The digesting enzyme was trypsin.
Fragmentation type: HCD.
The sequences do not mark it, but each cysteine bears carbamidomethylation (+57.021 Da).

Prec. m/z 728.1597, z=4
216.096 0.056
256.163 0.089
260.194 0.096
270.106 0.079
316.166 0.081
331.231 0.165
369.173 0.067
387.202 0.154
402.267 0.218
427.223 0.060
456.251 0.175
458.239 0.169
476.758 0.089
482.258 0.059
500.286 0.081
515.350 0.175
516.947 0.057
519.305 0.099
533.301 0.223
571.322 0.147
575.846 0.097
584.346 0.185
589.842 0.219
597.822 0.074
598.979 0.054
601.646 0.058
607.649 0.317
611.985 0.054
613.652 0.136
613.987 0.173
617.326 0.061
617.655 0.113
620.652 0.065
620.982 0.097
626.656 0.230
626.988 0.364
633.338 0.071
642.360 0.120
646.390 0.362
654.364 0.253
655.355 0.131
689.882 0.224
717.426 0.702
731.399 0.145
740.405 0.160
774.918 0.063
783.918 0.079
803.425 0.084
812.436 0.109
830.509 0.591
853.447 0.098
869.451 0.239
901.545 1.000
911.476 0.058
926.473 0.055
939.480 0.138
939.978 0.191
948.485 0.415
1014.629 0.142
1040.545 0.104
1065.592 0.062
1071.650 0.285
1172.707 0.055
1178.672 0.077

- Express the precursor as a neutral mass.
  The neutral mass is 2908.610 Da, from (m/z − 1.00728) × 4.

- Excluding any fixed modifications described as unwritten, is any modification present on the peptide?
  No modification to report.

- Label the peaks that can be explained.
  y2+ +LK 260.19, y3+ +A 331.23, y4+ +A 402.27, y5+ +I 515.35, y6+ +M 646.39, y7+ +A 717.43, y8+ +L 830.51, y9+ +A 901.55, y10+ +I 1014.63, y11+ +G 1071.65, b4+ 456.25, b5+ +K 584.35, b8+ +PGD 853.45, b8++ 427.22, b9++ +V 476.76, b10+ +L 1065.59, b10++ 533.30, b11+ +I 1178.67, b11++ 589.84, b12++ +E 654.36, b13++ +A 689.88, b14++ +T 740.41, b15++ +S 783.92, b16++ +G 812.44, b17++ +N 869.45, b18+++ +T 613.65, b19++ +G 948.49, b21++ +IA 1040.55, b14-H2O++ 731.40, b15-H2O++ 774.92, b16-H2O++ 803.43, b19-H2O++ 939.48, b19-NH3++ 939.98, int(NT) 216.10, int(ALA) 256.16, int(PGD) 270.11, int(LAM) 316.17, int(PGDV) 369.17, int(ALAM) 387.20, int(PGDVL) 482.26, b18+++ 13C 613.99

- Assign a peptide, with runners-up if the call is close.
  RGEIKPGDVLIEATSGNTGIALAMIAALK [almost certain, 99%]

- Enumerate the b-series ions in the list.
  b4, b5, b8, b9, b10, b11, b12, b13, b14, b15, b16, b17, b18, b19 and b21.

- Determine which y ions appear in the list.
  y2, y3, y4, y5, y6, y7, y8, y9, y10 and y11.